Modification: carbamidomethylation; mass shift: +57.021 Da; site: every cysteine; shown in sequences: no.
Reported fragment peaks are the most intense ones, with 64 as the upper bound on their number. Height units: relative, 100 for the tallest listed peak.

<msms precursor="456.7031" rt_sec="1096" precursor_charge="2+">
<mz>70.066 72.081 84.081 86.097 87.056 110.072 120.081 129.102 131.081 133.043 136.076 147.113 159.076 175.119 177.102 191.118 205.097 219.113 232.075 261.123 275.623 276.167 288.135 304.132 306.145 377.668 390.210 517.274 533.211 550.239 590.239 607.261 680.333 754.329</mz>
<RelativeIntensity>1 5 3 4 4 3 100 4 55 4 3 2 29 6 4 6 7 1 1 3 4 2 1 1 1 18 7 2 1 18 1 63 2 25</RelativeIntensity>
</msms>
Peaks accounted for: y1 = 175.119; y2 = 276.167; y3 = 390.210; y4 = 550.239; y4²⁺ = 275.623; y5 = 607.261; y5²⁺ = 304.132; y6 = 754.329; y6²⁺ = 377.668; b2 = 159.076; b3 = 306.145; y4-NH3 = 533.211; y5-NH3 = 590.239; b3-H2O = 288.135; a2 = 131.081; int(FG-CO) = 177.102; int(AF-CO) = 191.118; int(FG) = 205.097; int(AF) = 219.113; Imm-N = 87.056; Imm-F = 120.081; Imm-C(cam) = 133.043
Call: SAFGCNTR
Estimated probability: 99%
Lower-ranked matches: none found
Modifications: only the fixed ones
Explained intensity: 91%
Observed mass: 911.392 Da
Residues whose order the peaks leave open: S1-A2

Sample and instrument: The digesting enzyme was trypsin.